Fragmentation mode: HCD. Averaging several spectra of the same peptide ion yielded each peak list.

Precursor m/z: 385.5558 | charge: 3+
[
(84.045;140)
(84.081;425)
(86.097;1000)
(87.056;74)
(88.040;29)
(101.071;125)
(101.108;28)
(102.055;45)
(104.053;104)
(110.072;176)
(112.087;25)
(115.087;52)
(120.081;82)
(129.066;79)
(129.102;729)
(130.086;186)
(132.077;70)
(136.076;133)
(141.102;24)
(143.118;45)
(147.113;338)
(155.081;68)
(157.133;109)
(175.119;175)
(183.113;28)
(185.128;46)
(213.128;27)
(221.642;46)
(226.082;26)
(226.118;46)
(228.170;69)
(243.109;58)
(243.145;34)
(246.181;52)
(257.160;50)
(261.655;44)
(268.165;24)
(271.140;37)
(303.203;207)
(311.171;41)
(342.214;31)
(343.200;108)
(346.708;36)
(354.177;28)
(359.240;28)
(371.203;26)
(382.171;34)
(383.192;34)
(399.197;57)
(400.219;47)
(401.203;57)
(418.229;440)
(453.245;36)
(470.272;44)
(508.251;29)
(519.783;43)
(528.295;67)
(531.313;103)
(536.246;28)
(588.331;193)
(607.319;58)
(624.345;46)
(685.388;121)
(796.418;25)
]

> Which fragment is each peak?
- y1 +K, 147.11
- y2 +V, 246.18
- y3 +G, 303.20
- y4 +N[Deamidated], 418.23
- y5 +I, 531.31
- y6 +G, 588.33
- y7 +P, 685.39
- y7²⁺, 343.20
- y10²⁺ +KNQ, 528.30
- b2 +VK, 228.17
- b3 +N, 342.21
- b4 +Q, 470.27
- b6 +PG, 624.35
- y1-H2O, 129.10
- y1-NH3, 130.09
- y4-H2O, 400.22
- y4-NH3, 401.20
- y8-NH3, 796.42
- y10-NH3²⁺, 519.78
- b4-NH3, 453.25
- b6-NH3, 607.32
- int(PG), 155.08
- int(QP), 226.12
- int(NQ), 243.11
- int(KN), 243.15
- int(PGI), 268.17
- int(KNQ), 371.20
- int(PGIN[Deamidated]), 383.19
- Imm-Q-NH3, 84.05
- Imm-K-NH3, 84.08
- Imm-L/I, 86.10
- Imm-N, 87.06
- Imm-Q, 101.07
- Imm-K, 101.11

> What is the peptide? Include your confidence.
VKNQPGIN[Deamidated]GVK
Assignment confidence: almost certain, 99%